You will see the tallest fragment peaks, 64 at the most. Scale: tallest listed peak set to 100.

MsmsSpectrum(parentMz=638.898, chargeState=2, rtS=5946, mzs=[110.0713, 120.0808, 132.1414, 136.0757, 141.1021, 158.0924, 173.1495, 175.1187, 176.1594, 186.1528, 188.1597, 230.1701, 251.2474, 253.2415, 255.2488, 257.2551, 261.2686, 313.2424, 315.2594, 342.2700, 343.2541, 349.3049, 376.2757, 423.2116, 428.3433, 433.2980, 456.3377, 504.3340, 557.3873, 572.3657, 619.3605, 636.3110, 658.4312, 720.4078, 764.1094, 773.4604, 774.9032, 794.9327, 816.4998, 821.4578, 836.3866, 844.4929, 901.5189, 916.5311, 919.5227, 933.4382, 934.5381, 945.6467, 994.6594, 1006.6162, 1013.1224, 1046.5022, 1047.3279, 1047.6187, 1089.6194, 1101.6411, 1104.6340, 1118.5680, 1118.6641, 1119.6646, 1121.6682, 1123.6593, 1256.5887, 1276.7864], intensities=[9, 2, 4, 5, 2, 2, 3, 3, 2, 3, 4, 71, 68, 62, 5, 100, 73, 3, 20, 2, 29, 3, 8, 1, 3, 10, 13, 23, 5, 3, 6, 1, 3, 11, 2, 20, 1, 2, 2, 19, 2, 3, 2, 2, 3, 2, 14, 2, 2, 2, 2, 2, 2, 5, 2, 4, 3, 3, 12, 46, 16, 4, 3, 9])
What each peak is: 376.2757: y1 | 433.2980: y2 | 504.3340: y3 | 619.3605: y4 | 720.4078: y5 | 821.4578: y6 | 934.5381: y7 | 343.2541: b1 | 456.3377: b2 | 557.3873: b3 | 658.4312: b4 | 773.4604: b5 | 844.4929: b6 | 901.5189: b7 | 916.5311: y7-H2O | 315.2594: a1 | 428.3433: a2 | 816.4998: a6 | 1276.7864: p | 230.1701: intact tag
Sequence: [TMT6plex]-LLTTDAGK[TMT6plex] (secure)
Molecular formula: C51[13C]8H103N11[15N]2O17 | Calculated monoisotopic mass: 1275.7804 Da | Bond coverage: 7 of 7 | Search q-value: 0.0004 | Organism: Mytilus galloprovincialis | Measured neutral mass: 1275.781 Da

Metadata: Organism: Mytilus galloprovincialis. Conditions of this sample: run type: fraction series; material: gills; mixed conditions: control, solvent control (acetone) and TDCPP 10 µg/L at 7 and 28 days; extract: high pH reversed-phase peptide fraction; fraction: fraction 5. Cleaved with trypsin. Acquired on LTQ Orbitrap Elite.